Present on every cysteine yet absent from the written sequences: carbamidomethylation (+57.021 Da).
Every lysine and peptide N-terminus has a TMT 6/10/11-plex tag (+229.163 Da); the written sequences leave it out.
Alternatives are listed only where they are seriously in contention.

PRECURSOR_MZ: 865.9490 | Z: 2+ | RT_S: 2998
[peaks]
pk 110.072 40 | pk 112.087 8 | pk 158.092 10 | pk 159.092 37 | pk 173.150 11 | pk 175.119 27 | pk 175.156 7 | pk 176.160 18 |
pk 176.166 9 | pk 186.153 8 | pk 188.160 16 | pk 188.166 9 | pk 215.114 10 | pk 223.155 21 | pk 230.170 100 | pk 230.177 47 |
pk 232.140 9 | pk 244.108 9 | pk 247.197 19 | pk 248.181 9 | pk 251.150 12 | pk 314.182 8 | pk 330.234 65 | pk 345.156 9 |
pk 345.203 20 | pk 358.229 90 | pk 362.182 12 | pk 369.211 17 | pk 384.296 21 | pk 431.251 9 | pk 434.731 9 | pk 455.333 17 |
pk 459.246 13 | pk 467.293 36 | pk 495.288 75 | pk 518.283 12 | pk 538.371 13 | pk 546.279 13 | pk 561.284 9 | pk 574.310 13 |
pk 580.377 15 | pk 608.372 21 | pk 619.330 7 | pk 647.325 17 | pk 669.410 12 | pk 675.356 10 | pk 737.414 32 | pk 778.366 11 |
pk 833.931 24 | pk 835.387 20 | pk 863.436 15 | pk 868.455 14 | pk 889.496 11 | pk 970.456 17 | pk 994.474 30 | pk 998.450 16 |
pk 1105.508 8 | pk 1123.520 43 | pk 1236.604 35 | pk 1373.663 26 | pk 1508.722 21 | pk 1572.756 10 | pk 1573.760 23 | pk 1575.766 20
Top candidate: QHIEMSTTGWVGR
Confidence: secure, 99%
Mods: only the fixed ones; Chemical formula: C72[13C]4H120N21[15N]O22S; Monoisotopic mass: 1729.8773 Da; Precursor mass error: +3.6 ppm; Share of listed intensity explained: 61%; Cleavages seen: 9 of 12; Source protein: Dipeptidyl peptidase 4 (DPP4, P27487); Taxon: Homo sapiens; Measured neutral mass: 1729.883 Da
Explained peaks: {"230.170": "whole tag", "358.229": "b1", "495.288": "b2", "330.234": "a1", "1123.520": "y10", "110.072": "Imm-H", "159.092": "Imm-W", "467.293": "a2", "1236.604": "y11", "737.414": "b4", "994.474": "y9", "175.119": "y1", "1373.663": "y12", "608.372": "b3", "223.155": "internal HI-CO", "863.436": "y8", "580.377": "a3", "868.455": "b5", "574.310": "y5", "251.150": "internal HI", "158.092": "y1-NH3", "215.114": "y2-NH3", "675.356": "y6", "232.140": "y2", "345.156": "internal TGW", "244.108": "internal GW", "112.087": "Imm-R-NH3", "1105.508": "y10-H2O", "314.182": "y3-NH3"}

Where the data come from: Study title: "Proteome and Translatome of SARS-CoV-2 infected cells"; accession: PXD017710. The specimen is from Homo sapiens. The sample: run type: fraction series; material: cells; fraction: 5. Proteolysis was carried out with trypsin. Instrument: Q Exactive HF, HCD.